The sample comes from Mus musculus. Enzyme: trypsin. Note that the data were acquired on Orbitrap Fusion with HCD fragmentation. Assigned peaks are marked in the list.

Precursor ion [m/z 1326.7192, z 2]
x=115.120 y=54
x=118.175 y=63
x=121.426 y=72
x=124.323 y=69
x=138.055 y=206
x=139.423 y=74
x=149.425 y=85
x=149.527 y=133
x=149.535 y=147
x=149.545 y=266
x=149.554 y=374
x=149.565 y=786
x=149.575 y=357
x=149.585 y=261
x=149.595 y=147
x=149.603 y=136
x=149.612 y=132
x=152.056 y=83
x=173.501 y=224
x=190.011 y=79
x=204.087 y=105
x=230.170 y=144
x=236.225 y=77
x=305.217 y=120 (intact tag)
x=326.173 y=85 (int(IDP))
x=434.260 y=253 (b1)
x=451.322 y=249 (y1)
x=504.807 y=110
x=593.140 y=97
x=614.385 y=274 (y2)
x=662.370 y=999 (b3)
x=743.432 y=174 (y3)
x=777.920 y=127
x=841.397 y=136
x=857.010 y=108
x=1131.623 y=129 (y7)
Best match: [TMTpro]-EIDPGTQLYTVTSSLEYK[TMTpro], strong, 90%
Modifications: a TMTpro tag on the N-terminus and a TMTpro tag on K18 | Share of listed intensity explained: 33% | Bond coverage: 6 of 17 | From protein: CD166 antigen (Alcam, Q61490) | Protein's organism: Mus musculus | Stretches of unproven order: I2-D3, P4-V11, T12-L15